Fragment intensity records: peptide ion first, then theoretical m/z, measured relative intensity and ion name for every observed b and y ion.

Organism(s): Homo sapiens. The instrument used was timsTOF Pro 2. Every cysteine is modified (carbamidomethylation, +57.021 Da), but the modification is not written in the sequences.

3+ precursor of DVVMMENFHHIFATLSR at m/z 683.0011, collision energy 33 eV
215.103,412[b2] 314.171,473[b3] 445.212,423[b4] 472.769,659[y8++] 476.283,534[y4] 541.299,38[y9++]
547.320,46[y5] 614.833,328[y10++] 671.854,408[y11++] 694.388,446[y6] 736.376,686[y12++] 801.896,999[y13++]
807.472,233[y7] 819.338,515[b7] 867.416,720[y14++] 916.950,416[y15++] 944.531,278[y8] 1081.590,76[y9]

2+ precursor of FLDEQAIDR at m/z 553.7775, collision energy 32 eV
290.146,350[y2] 403.230,999[y3] 474.267,574[y4] 602.326,430[y5] 731.368,187[y6] 846.395,458[y7]
932.436,168[b8] 959.479,173[y8]

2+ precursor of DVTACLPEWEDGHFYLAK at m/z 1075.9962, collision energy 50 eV
215.103,943[b2] 316.150,699[b3] 387.187,999[b4] 494.297,611[y4] 547.218,455[b5] 660.302,688[b6]
835.446,322[y7] 950.473,183[y8] 1079.516,422[y9] 1265.595,339[y10] 1394.638,439[y11] 1491.690,166[y12]

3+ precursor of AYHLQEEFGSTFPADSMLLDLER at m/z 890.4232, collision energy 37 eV
417.246,372[y3] 436.201,999[b7++] 532.273,411[y4] 581.762,848[b10++] 581.792,649[y10++] 613.309,277[b5]
630.319,489[y11++] 645.357,506[y5] 703.853,450[y12++] 705.820,601[b12++] 742.352,320[b6] 758.441,536[y6]
871.394,368[b7] 889.481,761[y7] 899.938,506[y16++] 1012.957,579[b18++] 1075.484,329[b9] 1093.010,515[y19++]
1162.516,290[b10] 1162.577,260[y10] 1259.630,285[y11] 1263.564,195[b11] 1406.698,277[y12] 1410.632,506[b12]

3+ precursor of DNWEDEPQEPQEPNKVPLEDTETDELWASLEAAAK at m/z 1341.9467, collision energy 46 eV
602.351,905[y6] 660.226,999[b5] 689.383,741[y7] 789.269,297[b6] 946.499,523[y9] 1045.002,671[y19++]
1143.422,203[b9] 1441.209,500[y26++]

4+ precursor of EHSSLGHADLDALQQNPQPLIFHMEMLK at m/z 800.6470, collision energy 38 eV
267.109,332[b2] 354.141,390[b3] 391.237,343[y3] 467.704,628[b9++] 468.228,488[y7++] 520.280,648[y4]
524.770,476[y8++] 581.760,597[b11++] 617.278,488[b12++] 629.838,890[y10++] 651.320,718[y5] 673.820,999[b13++]
737.850,476[b14++] 742.394,757[y12++] 748.337,195[b7] 788.379,457[y6] 799.415,308[y13++] 801.879,433[b15++]
819.374,355[b8] 858.900,261[b16++] 934.401,300[b9] 935.448,449[y7] 971.456,328[b18++] 1019.534,367[y17++]
1048.532,94[y8] 1161.616,343[y9] 1162.512,109[b11] 1226.622,183[y21++] 1233.549,191[b12] 1258.669,394[y10]
1346.634,659[b13] 1474.692,449[b14] 1483.780,160[y12]

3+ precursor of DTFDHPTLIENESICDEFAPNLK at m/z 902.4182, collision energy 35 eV
471.293,544[y4] 542.330,586[y5] 616.236,520[b5] 689.398,502[y6] 886.893,999[b15++] 889.917,275[y15++]
1093.498,502[y9] 1169.547,377[b10] 1171.552,784[y20++]

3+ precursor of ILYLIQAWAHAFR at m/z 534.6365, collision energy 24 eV
227.175,141[b2] 322.187,21[y2] 390.239,364[b3] 393.224,229[y3] 394.204,222[y6++] 429.722,111[y7++]
493.751,183[y8++] 503.323,45[b4] 530.283,130[y4] 550.293,641[y9++] 601.320,182[y5] 606.835,263[y10++]
616.407,45[b5] 688.367,999[y11++] 744.909,199[y12++] 787.400,215[y6] 858.437,144[y7] 986.495,111[y8]
1001.582,80[b8] 1099.580,112[y9] 1212.664,88[y10]

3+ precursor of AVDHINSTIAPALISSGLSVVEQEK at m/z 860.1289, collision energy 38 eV
404.214,330[y3] 476.248,525[b9++] 511.767,91[b10++] 533.257,404[y4] 536.283,87[b5] 560.293,408[b11++]
595.812,374[b12++] 632.325,447[y5] 638.343,421[y12++] 650.326,508[b6] 652.354,625[b13++] 708.896,482[b14++]
731.393,525[y6] 737.358,308[b7] 778.930,408[y15++] 818.425,842[y7] 838.405,504[b8] 931.509,417[y8]
951.489,500[b9] 988.531,430[y9] 1022.527,999[b10] 1075.563,604[y10] 1162.595,252[y11] 1190.616,452[b12]
1275.679,178[y12] 1303.700,352[b13] 1647.870,200[b17]